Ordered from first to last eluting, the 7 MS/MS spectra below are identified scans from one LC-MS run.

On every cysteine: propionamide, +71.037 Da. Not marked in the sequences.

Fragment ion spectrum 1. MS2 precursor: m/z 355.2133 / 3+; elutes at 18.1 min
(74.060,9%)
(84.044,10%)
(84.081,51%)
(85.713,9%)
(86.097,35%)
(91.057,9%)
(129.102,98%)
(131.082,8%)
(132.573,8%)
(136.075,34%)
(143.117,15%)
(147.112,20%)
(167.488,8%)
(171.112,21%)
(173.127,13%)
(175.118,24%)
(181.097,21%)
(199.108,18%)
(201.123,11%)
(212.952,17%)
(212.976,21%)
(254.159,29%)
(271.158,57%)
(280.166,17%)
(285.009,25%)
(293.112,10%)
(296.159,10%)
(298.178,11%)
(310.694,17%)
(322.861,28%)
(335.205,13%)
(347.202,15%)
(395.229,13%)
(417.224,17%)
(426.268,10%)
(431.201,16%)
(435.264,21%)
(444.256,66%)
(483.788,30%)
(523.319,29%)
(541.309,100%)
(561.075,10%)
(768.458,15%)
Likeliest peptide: PPTVKPPTAR
Reliability: very strong
Formula: C48H82N14O13
Calculated mass: 1062.6186 Da
Backbone bonds with an ion: 8 of 9
Peak assignments: {"74.060": "imm T", "84.081": "imm K-NH3", "171.112": "int PT-CO", "173.127": "int TV-CO", "175.118": "y1", "181.097": "int PT-H2O", "199.108": "int PT", "201.123": "int TV", "271.158": "y5^2", "280.166": "int PTV-H2O", "296.159": "b3", "298.178": "int PTV", "310.694": "b6^2", "322.861": "y9^3", "335.205": "y6^2", "347.202": "y3", "395.229": "b4", "426.268": "int PTVK", "435.264": "y8^2", "444.256": "y4", "483.788": "y9^2", "523.319": "b5", "541.309": "y5", "768.458": "y7"}

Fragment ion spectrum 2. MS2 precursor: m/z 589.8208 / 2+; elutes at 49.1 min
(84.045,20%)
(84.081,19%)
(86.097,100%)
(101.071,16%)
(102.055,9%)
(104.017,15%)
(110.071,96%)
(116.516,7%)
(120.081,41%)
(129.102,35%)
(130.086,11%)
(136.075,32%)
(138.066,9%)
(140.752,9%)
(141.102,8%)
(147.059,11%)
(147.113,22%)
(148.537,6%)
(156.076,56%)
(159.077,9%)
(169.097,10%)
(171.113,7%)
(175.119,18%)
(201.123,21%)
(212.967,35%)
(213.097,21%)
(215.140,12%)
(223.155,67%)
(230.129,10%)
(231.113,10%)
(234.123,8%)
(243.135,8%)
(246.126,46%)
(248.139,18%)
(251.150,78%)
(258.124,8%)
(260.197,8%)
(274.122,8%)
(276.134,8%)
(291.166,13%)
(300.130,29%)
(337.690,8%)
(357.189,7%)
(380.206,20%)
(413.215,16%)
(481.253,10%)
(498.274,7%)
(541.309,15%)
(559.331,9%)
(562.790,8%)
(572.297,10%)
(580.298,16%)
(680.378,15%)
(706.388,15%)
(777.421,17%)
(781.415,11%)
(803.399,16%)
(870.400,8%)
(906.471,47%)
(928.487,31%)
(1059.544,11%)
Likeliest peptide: HLFTGPILSGH
Reliability: very strong
Formula: C55H83N15O14
Calculated mass: 1177.6244 Da
Backbone bonds with an ion: 7 of 10
Peak assignments: {"86.097": "imm L/I", "110.071": "imm H", "120.081": "imm F", "138.066": "y1-H2O", "156.076": "y1", "159.077": "int TG", "201.123": "int LS", "213.097": "y2", "223.155": "a2", "251.150": "b2", "300.130": "y3", "380.206": "b3-H2O", "413.215": "y4", "481.253": "b4-H2O", "680.378": "y7", "781.415": "y8", "928.487": "y9"}

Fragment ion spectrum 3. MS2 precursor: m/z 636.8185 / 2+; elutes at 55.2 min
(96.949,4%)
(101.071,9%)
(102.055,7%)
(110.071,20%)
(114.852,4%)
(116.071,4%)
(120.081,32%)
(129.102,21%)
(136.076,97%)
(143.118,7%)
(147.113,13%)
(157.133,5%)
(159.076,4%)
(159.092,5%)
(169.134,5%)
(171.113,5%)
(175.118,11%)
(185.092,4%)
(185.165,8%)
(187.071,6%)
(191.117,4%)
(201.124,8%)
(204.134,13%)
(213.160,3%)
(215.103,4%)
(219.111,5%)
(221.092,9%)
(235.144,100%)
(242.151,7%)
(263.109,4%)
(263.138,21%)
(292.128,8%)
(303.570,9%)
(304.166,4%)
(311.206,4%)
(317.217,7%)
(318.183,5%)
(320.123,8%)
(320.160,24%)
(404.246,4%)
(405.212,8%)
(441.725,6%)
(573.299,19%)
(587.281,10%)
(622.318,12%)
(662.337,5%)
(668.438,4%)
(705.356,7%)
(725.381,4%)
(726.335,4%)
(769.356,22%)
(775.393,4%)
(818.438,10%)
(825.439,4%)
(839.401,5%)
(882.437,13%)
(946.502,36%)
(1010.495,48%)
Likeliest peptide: VYGALM(+15.99)W(+31.99)SLGK
Reliability: strong
Formula: C58H89N13O17S
Calculated mass: 1271.6220 Da
Backbone bonds with an ion: 10 of 10
Peak assignments: {"129.102": "y1-H2O", "136.076": "imm Y", "143.118": "int LG-CO", "147.113": "y1", "159.092": "imm W", "171.113": "int LG", "201.124": "int SL", "204.134": "y2", "221.092": "int YG", "235.144": "a2", "242.151": "int GAL", "263.138": "b2", "292.128": "int YGA", "317.217": "y3", "320.160": "b3", "404.246": "y4", "405.212": "int YGAL", "441.725": "y7^2", "587.281": "y10^2", "622.318": "y5", "705.356": "y6-CH4SO", "769.356": "y6", "818.438": "y7-CH4SO", "882.437": "y7", "946.502": "y9-CH4SO", "1010.495": "y9"}

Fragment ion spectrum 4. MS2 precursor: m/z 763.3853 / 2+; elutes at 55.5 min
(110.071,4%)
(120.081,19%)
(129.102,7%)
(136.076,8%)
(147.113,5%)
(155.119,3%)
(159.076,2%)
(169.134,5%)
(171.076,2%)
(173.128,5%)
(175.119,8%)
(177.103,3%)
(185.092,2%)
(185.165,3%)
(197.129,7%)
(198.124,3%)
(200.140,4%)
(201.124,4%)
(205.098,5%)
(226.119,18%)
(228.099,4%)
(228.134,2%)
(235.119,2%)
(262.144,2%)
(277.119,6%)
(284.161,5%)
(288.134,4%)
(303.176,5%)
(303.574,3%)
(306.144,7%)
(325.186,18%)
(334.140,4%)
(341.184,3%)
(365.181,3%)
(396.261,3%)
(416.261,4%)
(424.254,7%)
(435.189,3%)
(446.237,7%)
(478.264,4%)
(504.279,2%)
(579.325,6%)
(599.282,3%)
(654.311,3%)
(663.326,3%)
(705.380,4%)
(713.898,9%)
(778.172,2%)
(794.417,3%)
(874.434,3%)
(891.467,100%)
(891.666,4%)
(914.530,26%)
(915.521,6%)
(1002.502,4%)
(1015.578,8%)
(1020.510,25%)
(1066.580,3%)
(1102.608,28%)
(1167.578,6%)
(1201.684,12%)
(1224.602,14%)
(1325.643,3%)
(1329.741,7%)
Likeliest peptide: LSTGFEPSQYLQR
Reliability: very strong
Formula: C68H104N18O22
Calculated mass: 1524.7573 Da
Backbone bonds with an ion: 10 of 12
Peak assignments: {"120.081": "imm F", "136.076": "imm Y", "159.076": "int TG", "173.128": "a2", "175.119": "y1", "177.103": "int GF-CO", "185.092": "int PS", "201.124": "b2", "205.098": "int GF", "277.119": "int FE", "284.161": "b3-H2O", "288.134": "int TGF-H2O", "303.176": "y2", "306.144": "int TGF", "334.140": "int GFE", "341.184": "b4-H2O", "416.261": "y3", "435.189": "int TGFE", "446.237": "y7^2", "579.325": "y4", "663.326": "y11^2", "794.417": "y6", "874.434": "y7-NH3", "891.467": "y7", "1002.502": "y8-H2O", "1020.510": "y8", "1167.578": "y9", "1224.602": "y10", "1325.643": "y11"}

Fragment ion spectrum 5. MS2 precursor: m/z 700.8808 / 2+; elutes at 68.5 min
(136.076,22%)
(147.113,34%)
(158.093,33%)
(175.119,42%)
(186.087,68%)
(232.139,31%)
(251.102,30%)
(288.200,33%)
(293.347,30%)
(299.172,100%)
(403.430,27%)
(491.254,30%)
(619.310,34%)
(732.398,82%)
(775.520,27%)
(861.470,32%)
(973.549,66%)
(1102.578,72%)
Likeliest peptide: NALEQILQSTAGR
Reliability: very strong
Formula: C58H101N19O21
Calculated mass: 1399.7419 Da
Backbone bonds with an ion: 8 of 12
Peak assignments: {"158.093": "a2", "175.119": "y1", "186.087": "b2", "232.139": "y2", "299.172": "b3", "491.254": "y5", "619.310": "y6", "732.398": "y7", "973.549": "y9", "1102.578": "y10"}

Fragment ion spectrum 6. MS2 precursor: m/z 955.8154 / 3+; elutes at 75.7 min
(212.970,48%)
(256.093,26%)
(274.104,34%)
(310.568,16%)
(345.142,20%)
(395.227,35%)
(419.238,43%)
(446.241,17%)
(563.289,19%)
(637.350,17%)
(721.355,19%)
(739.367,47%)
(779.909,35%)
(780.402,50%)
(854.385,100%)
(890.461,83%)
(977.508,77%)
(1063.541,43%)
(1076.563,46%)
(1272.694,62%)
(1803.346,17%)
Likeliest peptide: DSAAPSPIPPADSISADPVVSPSTSVPFR as its M+1 isotope
Reliability: strong
Formula: C126H198N32O44
Calculated mass: 2863.4240 Da
Backbone bonds with an ion: 8 of 28
Peak assignments: {"256.093": "b3-H2O", "274.104": "b3", "345.142": "b4", "395.227": "int PSPI", "419.238": "y3", "721.355": "b8-H2O", "739.367": "b8", "890.461": "y8", "977.508": "y9", "1063.541": "y21^2", "1076.563": "y10", "1272.694": "y12"}

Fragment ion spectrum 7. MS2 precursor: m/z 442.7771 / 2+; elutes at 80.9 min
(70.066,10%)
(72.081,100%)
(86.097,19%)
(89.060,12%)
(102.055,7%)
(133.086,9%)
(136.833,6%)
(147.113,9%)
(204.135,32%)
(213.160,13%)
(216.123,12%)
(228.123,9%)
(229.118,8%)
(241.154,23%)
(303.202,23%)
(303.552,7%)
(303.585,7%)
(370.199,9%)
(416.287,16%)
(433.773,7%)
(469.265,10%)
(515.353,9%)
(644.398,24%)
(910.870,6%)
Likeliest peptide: (+27.99)-IVEVLVGK
Reliability: strong
Formula: C41H73N9O12
Calculated mass: 883.5379 Da
Backbone bonds with an ion: 6 of 7
Peak assignments: {"72.081": "imm V", "86.097": "imm L/I", "102.055": "imm E", "147.113": "y1", "204.135": "y2", "213.160": "a2", "229.118": "int VE", "241.154": "b2", "303.202": "y3", "370.199": "b3", "416.287": "y4", "433.773": "p-H2O^2", "469.265": "b4", "515.353": "y5", "644.398": "y6"}

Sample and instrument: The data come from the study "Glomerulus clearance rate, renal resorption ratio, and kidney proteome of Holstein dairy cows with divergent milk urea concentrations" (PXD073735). Organism(s): Bos taurus. Sample details: strain: German Holstein; material: kidney cortex and medulla; medium: total mixed ration, 15% crude protein. Cleaved with trypsin. Mass spectrometer used: Q Exactive HF.